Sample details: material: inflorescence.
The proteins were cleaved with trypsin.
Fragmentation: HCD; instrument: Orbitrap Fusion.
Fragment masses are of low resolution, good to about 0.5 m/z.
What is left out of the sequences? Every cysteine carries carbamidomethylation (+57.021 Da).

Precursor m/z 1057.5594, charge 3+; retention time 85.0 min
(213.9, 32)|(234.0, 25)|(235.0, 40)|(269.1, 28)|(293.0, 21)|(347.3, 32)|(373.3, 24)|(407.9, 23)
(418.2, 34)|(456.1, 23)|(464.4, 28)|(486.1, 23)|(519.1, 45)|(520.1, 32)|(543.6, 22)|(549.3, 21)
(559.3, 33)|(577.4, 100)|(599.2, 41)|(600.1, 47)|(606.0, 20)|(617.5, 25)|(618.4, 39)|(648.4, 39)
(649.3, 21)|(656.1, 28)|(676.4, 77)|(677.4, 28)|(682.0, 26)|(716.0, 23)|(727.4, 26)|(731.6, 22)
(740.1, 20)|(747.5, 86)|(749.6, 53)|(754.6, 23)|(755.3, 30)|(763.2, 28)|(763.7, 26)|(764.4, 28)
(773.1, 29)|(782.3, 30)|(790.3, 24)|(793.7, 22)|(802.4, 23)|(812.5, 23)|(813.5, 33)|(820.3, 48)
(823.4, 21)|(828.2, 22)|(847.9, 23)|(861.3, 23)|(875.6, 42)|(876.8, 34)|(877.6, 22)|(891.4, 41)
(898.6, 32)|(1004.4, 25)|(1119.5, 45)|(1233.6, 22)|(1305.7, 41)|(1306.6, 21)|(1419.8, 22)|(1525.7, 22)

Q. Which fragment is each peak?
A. y2 +SK at 234.0, y3 +L at 347.3, y4 +A at 418.2, y5 +T at 519.1, y6 +V at 618.4, y8 +SD at 820.3, y9 +A at 891.4, y10 +L at 1004.4, y11 +D at 1119.5, y13 +SV at 1305.7, y16++ +VQL at 823.4, b5 at 464.4, b6 +L at 577.4, b7 +V at 676.4, b8 +A at 747.5, b9 +K at 875.6, b12 +NED at 1233.6, b12++ at 617.5, b13++ +E at 682.0, b14 +Y at 1525.7, b14++ at 763.7, y8-H2O at 802.4, b6-H2O at 559.3, a7 at 648.4, b7 isotope at 677.4, y13 isotope at 1306.6

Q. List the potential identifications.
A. VGLGHLVAKNEDEYVQLSVDLASDVTALSK
Match probability: 99%
Alternatives: none close

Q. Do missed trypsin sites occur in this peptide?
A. Missed cleavage count: 1; located after K9.

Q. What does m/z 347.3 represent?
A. The ion y3 gives the peak at m/z 347.3; it corresponds to the last 3 residues (LSK), charge 1+.

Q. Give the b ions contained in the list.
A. b5, b6, b7, b8, b9, b12, b13 and b14.

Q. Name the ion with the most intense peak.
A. At m/z 577.4: b6, corresponding to the first 6 residues (VGLGHL), charge 1+.